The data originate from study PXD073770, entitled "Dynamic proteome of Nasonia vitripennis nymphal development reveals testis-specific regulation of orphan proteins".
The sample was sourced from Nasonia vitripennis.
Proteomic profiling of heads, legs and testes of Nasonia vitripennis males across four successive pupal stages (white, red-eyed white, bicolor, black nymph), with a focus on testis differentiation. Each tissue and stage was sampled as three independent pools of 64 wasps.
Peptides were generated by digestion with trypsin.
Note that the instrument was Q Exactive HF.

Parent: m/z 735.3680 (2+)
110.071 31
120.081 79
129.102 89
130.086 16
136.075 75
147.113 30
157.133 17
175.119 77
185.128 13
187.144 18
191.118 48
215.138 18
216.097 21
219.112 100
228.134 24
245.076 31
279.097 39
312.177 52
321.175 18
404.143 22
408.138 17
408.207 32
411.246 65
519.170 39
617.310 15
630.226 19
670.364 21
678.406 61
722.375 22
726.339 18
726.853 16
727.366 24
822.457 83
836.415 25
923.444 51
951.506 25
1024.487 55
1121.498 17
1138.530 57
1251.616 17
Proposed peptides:
1. FALNTSNSNLSSSK (confidence 99%)
Mods: none
Monoisotopic mass: 1468.7158 Da
Error: +3.8 ppm
Backbone bonds with an ion: 9 of 13
Observed mass: 1468.721 Da
Order not shown by the fragments: F1-A2, S8-L10
Labelled peaks:
120.081  imm F
129.102  y1-18
130.086  y1-17
147.113  y1
191.118  a2
219.112  b2
321.175  y3
408.207  y4
617.310  y12-18^2+
722.375  y7
726.853  precursor-17^2+
836.415  y8
923.444  y9
1024.487  y10
1121.498  y11-17
1138.530  y11
1251.616  y12